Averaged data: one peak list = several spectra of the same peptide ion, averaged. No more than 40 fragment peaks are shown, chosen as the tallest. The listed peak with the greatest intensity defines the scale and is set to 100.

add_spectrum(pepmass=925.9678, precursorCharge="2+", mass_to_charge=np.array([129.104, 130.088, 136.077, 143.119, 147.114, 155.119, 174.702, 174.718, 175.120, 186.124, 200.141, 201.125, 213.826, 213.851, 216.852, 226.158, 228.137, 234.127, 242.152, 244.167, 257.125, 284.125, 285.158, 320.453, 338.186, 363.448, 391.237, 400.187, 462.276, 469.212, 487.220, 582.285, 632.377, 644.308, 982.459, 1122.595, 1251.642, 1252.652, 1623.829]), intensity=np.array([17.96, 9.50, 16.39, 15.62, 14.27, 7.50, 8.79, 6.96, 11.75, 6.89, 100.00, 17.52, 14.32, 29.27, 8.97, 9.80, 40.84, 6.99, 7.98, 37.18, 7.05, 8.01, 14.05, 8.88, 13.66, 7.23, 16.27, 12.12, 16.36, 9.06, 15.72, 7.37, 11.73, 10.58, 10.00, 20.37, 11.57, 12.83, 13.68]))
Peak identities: 147.114 [y1], 244.167 [y2], 391.237 [y3], 462.276 [y4], 632.377 [y6], 1122.595 [y10], 1251.642 [y11], 1623.829 [y15], 228.137 [b2], 285.158 [b3], 400.187 [b4], 487.220 [b5], 129.104 [y1-H2O], 130.088 [y1-NH3], 226.158 [y2-H2O], 469.212 [b5-H2O], 582.285 [b6-H2O], 200.141 [a2], 201.125 [SL internal], 242.152 [GIA internal], 257.125 [QQ internal], 136.077 [immonium Y], 1252.652 [y11 iso1]
Best hit: [Carbamidomethyl]-AVGDSLEAQQYGIAFPK - very strong
PTMs: carbamidomethylation on the N-terminus; Elemental formula: C83H127N21O27; Matched intensity: 71%; Backbone bonds with an ion: 11 of 16; Protein: Glutamine-binding periplasmic protein (glnH, P0AEQ3); Location: 197-213; Taxon: Escherichia coli; Residues the ladder does not order: A1-V2, A8-Y11, G12-I13

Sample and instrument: The sample was prepared from Escherichia coli. Fragmentation method: HCD.